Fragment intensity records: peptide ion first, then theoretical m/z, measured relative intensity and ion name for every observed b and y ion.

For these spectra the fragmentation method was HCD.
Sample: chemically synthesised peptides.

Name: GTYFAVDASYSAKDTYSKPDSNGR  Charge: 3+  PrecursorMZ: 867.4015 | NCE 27
175.1190=65 y1
322.1397=161 b3
433.2154=129 y4
469.2082=97 b4
512.2463=129 y9²⁺
540.2453=129 b5
562.7702=65 y10²⁺
639.3137=65 b6
645.2951=355 y6
684.3311=65 y12²⁺
754.3406=65 b7
763.3657=161 y14²⁺
773.3900=65 y7
789.3596=65 b15²⁺
844.8973=161 y15²⁺
860.4221=97 y8
888.4134=387 y16²⁺
923.9319=355 y17²⁺
981.4454=1000 y18²⁺
1023.4854=97 y9
1030.9796=871 y19²⁺
1066.4982=1000 y20²⁺
1124.5331=65 y10
1140.0323=323 y21²⁺
1213.5427=65 b23²⁺
1221.5641=97 y22²⁺
1239.5601=97 y11

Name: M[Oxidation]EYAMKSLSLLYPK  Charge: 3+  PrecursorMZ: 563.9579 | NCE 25
147.1128=100 y1
244.1656=560 y2
260.6601=20 y4²⁺
277.0853=320 b2
317.2021=50 y5²⁺
360.7182=40 y6²⁺
385.6642=20 b6²⁺
407.2289=250 y3
417.2602=40 y7²⁺
429.1802=60 b7²⁺
440.1486=190 b3
460.7762=30 y8²⁺
485.7223=40 b8²⁺
511.1857=120 b4
520.3130=330 y4
524.8237=160 y9²⁺
529.2383=60 b9²⁺
585.7803=50 b10²⁺
590.3439=160 y10²⁺
625.8625=480 y11²⁺
633.3970=220 y5
642.2262=120 b5
642.3223=50 b11²⁺
707.3942=1000 y12²⁺
720.4291=670 y6
770.3212=40 b6
771.9155=230 y13²⁺
833.5131=110 y7
857.3532=100 b7
920.5452=230 y8
970.4373=20 b8
1048.6401=30 y9
1057.4692=20 b9
1179.6805=20 y10
1283.6375=20 b11

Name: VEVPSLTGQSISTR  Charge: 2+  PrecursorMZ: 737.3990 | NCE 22
229.1183=210 b2
328.1867=140 b3
363.1987=30 y3
563.3148=20 y5
573.8093=1000 y11²⁺
623.3435=280 y12²⁺
625.3555=40 b6
691.3734=10 y6
726.4033=20 b7
748.3948=60 y7
849.4424=100 y8
962.5266=20 y9
1049.5586=20 y10
1146.6113=300 y11
1245.6797=20 y12

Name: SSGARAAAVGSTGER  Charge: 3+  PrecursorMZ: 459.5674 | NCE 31
175.0713=90 b2
175.1190=90 y1
231.6190=20 y4²⁺
232.0928=10 b3
275.1350=10 y5²⁺
301.1562=40 b7²⁺
303.6457=30 y6²⁺
304.1616=50 y2
336.6748=50 b8²⁺
353.1799=10 y7²⁺
361.1830=190 y3
424.2170=20 y9²⁺
459.2310=50 b5
462.2307=190 y4
530.2681=30 b6
537.7861=10 y11²⁺
549.2627=220 y5
573.3047=60 y12²⁺
601.3052=130 b7
601.8154=590 y13²⁺
606.2842=1000 y6
645.3315=210 y14²⁺
672.3423=850 b8
705.3526=90 y7
771.4108=100 b9
776.3897=30 y8
828.4323=70 b10
915.4643=10 b11

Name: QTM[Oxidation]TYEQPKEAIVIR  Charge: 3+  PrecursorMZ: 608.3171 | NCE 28
175.1190=132 y1
230.1135=79 b2
387.2714=105 y3
463.2951=579 y8²⁺
500.3555=105 y4
527.3244=132 y9²⁺
571.3926=211 y5
591.8457=500 y10²⁺
673.3774=763 y11²⁺
700.4352=395 y6
723.9012=1000 y12²⁺
797.4189=368 y13²⁺
828.5302=79 y7
847.9427=105 y14²⁺
925.5829=500 y8
1053.6415=26 y9